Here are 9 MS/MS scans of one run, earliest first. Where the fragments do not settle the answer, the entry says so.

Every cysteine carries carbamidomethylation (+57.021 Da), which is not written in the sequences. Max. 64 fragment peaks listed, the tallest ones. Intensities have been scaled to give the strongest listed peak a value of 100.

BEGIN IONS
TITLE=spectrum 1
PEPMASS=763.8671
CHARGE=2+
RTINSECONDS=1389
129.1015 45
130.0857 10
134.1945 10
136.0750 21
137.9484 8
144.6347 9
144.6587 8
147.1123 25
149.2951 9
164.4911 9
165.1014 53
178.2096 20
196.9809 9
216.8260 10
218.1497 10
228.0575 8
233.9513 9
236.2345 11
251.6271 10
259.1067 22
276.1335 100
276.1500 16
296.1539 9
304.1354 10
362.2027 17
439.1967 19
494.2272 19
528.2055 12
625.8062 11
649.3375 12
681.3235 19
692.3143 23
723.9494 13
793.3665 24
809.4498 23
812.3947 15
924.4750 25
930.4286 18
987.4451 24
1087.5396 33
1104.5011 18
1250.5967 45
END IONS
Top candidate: FQYYDGGKKYEK with an M+1 precursor [confident, 99%]
Peak assignments: 147.1123 (y(1)+ +K) | 809.4498 (y(7)+) | 924.4750 (y(8)+ +D) | 276.1335 (b(2)+ +FQ) | 439.1967 (b(3)+ +Y) | 129.1015 (y(1)-H2O+) | 130.0857 (y(1)-NH3+) | 259.1067 (b(2)-NH3+) | 136.0750 (Y immonium)

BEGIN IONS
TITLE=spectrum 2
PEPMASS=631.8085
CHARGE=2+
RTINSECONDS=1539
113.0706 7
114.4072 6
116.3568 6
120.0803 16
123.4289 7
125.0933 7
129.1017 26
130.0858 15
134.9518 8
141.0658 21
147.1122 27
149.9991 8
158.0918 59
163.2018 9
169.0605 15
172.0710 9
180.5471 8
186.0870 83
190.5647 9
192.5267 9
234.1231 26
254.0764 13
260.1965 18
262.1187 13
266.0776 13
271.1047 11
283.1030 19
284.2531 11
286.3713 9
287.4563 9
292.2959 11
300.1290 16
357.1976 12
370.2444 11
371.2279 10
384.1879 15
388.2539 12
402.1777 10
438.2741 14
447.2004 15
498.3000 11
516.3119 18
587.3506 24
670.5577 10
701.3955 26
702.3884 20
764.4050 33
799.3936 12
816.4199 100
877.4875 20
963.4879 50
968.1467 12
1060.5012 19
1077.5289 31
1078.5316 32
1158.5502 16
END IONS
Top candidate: NANFN[+0.9840]NAQQLK [leaning, 75%]; NANFNN[+0.9840]AQQLK [doubtful, 20%]
Same sequence; the site is what is uncertain.
Peak assignments (best match): 147.1122 (y(1)+ +K) | 260.1965 (y(2)+ +L) | 388.2539 (y(3)+ +Q) | 516.3119 (y(4)+ +Q) | 587.3506 (y(5)+ +A) | 701.3955 (y(6)+ +N) | 816.4199 (y(7)+ +N[+0.9840]) | 963.4879 (y(8)+ +F) | 1077.5289 (y(9)+ +N) | 186.0870 (b(2)+ +NA) | 300.1290 (b(3)+ +N) | 447.2004 (b(4)+ +F) | 129.1017 (y(1)-H2O+) | 130.0858 (y(1)-NH3+) | 370.2444 (y(3)-H2O+) | 371.2279 (y(3)-NH3+) | 498.3000 (y(4)-H2O+) | 799.3936 (y(7)-NH3+) | 1060.5012 (y(9)-NH3+) | 169.0605 (b(2)-NH3+) | 283.1030 (b(3)-NH3+) | 158.0918 (a(2)+) | 234.1231 (internal NF-CO) | 262.1187 (internal NF) | 120.0803 (F immonium) | 1078.5316 (y(9)+ isotope)

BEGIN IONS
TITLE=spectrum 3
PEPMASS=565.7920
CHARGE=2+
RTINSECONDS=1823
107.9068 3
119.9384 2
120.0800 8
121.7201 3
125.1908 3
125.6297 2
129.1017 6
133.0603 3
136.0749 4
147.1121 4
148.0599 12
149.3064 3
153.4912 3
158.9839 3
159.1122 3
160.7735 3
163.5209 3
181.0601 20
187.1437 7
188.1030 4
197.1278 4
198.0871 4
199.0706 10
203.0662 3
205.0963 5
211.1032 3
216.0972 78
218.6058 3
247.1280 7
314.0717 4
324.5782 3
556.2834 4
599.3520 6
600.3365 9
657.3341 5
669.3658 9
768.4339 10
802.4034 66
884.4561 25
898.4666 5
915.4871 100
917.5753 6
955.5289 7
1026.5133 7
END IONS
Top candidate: SQLGDRLNVE [confident, 99%]
Peak assignments: 148.0599 (y(1)+ +E) | 247.1280 (y(2)+ +V) | 802.4034 (y(7)+) | 915.4871 (y(8)+ +L) | 216.0972 (b(2)+ +SQ) | 657.3341 (b(6)+) | 884.4561 (b(8)+ +LN) | 898.4666 (y(8)-NH3+) | 1026.5133 (y(9)-NH3+) | 198.0871 (b(2)-H2O+) | 199.0706 (b(2)-NH3+) | 188.1030 (a(2)+)

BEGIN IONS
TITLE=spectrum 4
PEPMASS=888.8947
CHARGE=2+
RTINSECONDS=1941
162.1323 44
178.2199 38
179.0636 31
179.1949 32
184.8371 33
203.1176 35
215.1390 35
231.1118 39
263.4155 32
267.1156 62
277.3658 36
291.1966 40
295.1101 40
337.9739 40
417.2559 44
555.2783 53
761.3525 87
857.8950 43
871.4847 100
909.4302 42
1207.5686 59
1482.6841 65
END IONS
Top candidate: M[+15.9949]FSSTGELFGN[+0.9840]GDRNK [tentative, 60%]; another sequence or form [tentative, 40%]
Peak assignments: 417.2559 (y(3)+ +RNK) | 761.3525 (y(7)+) | 1207.5686 (y(11)+) | 1482.6841 (y(14)+ +SST) | 295.1101 (b(2)+ +M[+15.9949]F) | 231.1118 (b(2)-CH4SO+) | 267.1156 (a(2)+)

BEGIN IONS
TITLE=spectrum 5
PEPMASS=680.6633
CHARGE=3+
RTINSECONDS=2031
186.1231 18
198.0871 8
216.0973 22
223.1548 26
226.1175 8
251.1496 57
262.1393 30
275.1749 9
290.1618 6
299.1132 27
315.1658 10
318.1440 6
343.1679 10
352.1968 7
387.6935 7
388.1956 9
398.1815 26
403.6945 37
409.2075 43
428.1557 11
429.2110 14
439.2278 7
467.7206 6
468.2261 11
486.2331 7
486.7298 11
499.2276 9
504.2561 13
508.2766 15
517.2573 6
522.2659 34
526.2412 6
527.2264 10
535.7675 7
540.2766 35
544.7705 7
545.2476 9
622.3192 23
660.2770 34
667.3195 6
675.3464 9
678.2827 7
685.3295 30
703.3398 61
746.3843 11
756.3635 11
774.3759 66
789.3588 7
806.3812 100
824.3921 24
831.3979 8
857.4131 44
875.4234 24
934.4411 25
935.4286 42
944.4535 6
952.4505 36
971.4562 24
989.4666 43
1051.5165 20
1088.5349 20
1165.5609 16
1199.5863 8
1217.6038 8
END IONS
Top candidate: HLTSTYATNVQW[+15.9949]NVFDK [fairly confident, 90%]
Peak assignments: 262.1393 (y(2)+ +DK) | 409.2075 (y(3)+ +F) | 508.2766 (y(4)+ +V) | 622.3192 (y(5)+ +N) | 824.3921 (y(6)+ +W[+15.9949]) | 952.4505 (y(7)+ +Q) | 1051.5165 (y(8)+ +V) | 1165.5609 (y(9)+ +N) | 251.1496 (b(2)+ +HL) | 352.1968 (b(3)+ +T) | 439.2278 (b(4)+ +S) | 540.2766 (b(5)+ +T) | 703.3398 (b(6)+ +Y) | 774.3759 (b(7)+ +A) | 387.6935 (b(7)++) | 875.4234 (b(8)+ +T) | 989.4666 (b(9)+ +N) | 1088.5349 (b(10)+ +V) | 544.7705 (b(10)++) | 806.3812 (y(6)-H2O+) | 403.6945 (y(6)-H2O++) | 934.4411 (y(7)-H2O+) | 935.4286 (y(7)-NH3+) | 467.7206 (y(7)-H2O++) | 517.2573 (y(8)-H2O++) | 522.2659 (b(5)-H2O+) | 685.3295 (b(6)-H2O+) | 343.1679 (b(6)-H2O++) | 756.3635 (b(7)-H2O+) | 857.4131 (b(8)-H2O+) | 429.2110 (b(8)-H2O++) | 971.4562 (b(9)-H2O+) | 486.2331 (b(9)-H2O++) | 535.7675 (b(10)-H2O++) | 223.1548 (a(2)+) | 675.3464 (a(6)+) | 746.3843 (a(7)+) | 198.0871 (internal TN-H2O) | 216.0973 (internal TN) | 315.1658 (internal TNV)

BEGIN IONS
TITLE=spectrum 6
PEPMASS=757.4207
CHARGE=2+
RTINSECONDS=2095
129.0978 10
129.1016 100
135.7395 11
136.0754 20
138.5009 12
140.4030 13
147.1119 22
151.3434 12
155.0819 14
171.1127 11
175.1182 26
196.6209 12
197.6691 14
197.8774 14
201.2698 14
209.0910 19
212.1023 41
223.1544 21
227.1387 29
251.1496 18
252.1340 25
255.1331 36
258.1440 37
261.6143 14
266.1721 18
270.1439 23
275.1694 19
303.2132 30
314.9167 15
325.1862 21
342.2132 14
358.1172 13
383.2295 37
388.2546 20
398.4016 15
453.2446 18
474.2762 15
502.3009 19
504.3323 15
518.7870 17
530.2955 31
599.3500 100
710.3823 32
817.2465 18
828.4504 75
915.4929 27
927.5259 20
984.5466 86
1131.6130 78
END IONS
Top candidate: [+26.0157]-IDKFGVTQPNIQK [fairly confident, 90%]
Peak assignments: 147.1119 (y(1)+ +K) | 275.1694 (y(2)+ +Q) | 388.2546 (y(3)+ +I) | 502.3009 (y(4)+ +N) | 599.3500 (y(5)+ +P) | 828.4504 (y(7)+ +TQ) | 927.5259 (y(8)+ +V) | 984.5466 (y(9)+ +G) | 1131.6130 (y(10)+ +F) | 255.1331 (b(2)+ +[+26.0157]-ID) | 383.2295 (b(3)+ +K) | 530.2955 (b(4)+ +F) | 915.4929 (b(8)+) | 129.1016 (y(1)-H2O+) | 258.1440 (y(2)-NH3+) | 710.3823 (y(6)-NH3+) | 227.1387 (a(2)+) | 212.1023 (internal PN) | 325.1862 (internal PNI) | 453.2446 (internal QPNI)

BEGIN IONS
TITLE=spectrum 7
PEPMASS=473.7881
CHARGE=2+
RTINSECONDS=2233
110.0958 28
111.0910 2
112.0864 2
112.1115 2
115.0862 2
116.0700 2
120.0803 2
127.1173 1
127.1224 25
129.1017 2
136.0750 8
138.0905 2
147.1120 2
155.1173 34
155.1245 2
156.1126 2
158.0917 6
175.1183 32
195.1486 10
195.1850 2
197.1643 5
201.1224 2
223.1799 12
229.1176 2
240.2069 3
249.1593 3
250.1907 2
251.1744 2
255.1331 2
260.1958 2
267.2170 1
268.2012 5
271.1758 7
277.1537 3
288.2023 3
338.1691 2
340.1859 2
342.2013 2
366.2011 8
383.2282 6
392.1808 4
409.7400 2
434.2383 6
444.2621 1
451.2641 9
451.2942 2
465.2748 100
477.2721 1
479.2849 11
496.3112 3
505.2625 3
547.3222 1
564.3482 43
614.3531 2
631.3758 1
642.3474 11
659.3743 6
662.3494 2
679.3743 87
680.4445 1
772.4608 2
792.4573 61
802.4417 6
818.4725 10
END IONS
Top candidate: [+26.0157]-KLDIYLR [fairly confident, 90%]
Peak assignments: 175.1183 (y(1)+ +R) | 288.2023 (y(2)+ +L) | 451.2641 (y(3)+ +Y) | 564.3482 (y(4)+ +I) | 679.3743 (y(5)+ +D) | 792.4573 (y(6)+ +L) | 155.1173 (b(1)+ +[+26.0157]-K) | 268.2012 (b(2)+ +L) | 383.2282 (b(3)+ +D) | 496.3112 (b(4)+ +I) | 659.3743 (b(5)+ +Y) | 772.4608 (b(6)+ +L) | 158.0917 (y(1)-NH3+) | 271.1758 (y(2)-NH3+) | 434.2383 (y(3)-NH3+) | 547.3222 (y(4)-NH3+) | 662.3494 (y(5)-NH3+) | 250.1907 (b(2)-H2O+) | 251.1744 (b(2)-NH3+) | 366.2011 (b(3)-NH3+) | 479.2849 (b(4)-NH3+) | 642.3474 (b(5)-NH3+) | 127.1224 (a(1)+) | 240.2069 (a(2)+) | 631.3758 (a(5)+) | 465.2748 (parent-NH3++) | 201.1224 (internal LD-CO) | 229.1176 (internal LD) | 249.1593 (internal IY-CO) | 277.1537 (internal IY) | 342.2013 (internal LDI) | 392.1808 (internal DIY) | 505.2625 (internal LDIY) | 112.0864 (R-NH3 immonium) | 136.0750 (Y immonium)

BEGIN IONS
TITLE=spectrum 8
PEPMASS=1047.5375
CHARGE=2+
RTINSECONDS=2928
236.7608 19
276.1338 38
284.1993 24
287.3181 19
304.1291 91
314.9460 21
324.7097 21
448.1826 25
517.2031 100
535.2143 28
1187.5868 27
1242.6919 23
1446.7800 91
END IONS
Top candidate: [+26.0157]-YNSGSIPDVSGLDKVEFLK [tentative, 40%]; another sequence or form [tentative, 60%]
Peak assignments: 1446.7800 (y(13)+) | 304.1291 (b(2)+ +[+26.0157]-YN) | 448.1826 (b(4)+ +SG) | 535.2143 (b(5)+ +S) | 517.2031 (b(5)-H2O+) | 276.1338 (a(2)+)

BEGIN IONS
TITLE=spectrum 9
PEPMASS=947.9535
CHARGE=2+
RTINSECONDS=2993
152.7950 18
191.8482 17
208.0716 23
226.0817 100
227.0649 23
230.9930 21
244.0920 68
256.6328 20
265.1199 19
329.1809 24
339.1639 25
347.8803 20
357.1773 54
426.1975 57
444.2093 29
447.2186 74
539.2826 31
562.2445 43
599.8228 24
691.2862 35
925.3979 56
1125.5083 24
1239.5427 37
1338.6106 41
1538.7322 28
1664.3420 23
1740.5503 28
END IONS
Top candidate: [+42.0106]-NSLSLVNSISFEDGNEK [fairly confident, 85%]; another sequence or form [doubtful, 15%]
Peak assignments: 447.2186 (y(4)+) | 562.2445 (y(5)+ +D) | 691.2862 (y(6)+ +E) | 925.3979 (y(8)+ +SF) | 1125.5083 (y(10)+ +SI) | 1239.5427 (y(11)+ +N) | 1338.6106 (y(12)+ +V) | 1538.7322 (y(14)+ +SL) | 244.0920 (b(2)+ +[+42.0106]-NS) | 357.1773 (b(3)+ +L) | 444.2093 (b(4)+ +S) | 226.0817 (b(2)-H2O+) | 227.0649 (b(2)-NH3+) | 339.1639 (b(3)-H2O+) | 426.1975 (b(4)-H2O+) | 539.2826 (b(5)-H2O+) | 329.1809 (a(3)+)

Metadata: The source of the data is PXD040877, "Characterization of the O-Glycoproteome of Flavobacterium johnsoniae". The biological source of the sample is Flavobacterium johnsoniae UW101. Sample details: strain: UW101; extract: SDS-PAGE gel bands, trypsin digest. Enzymatic digestion was performed using trypsin. The spectra were recorded on Orbitrap Fusion Lumos.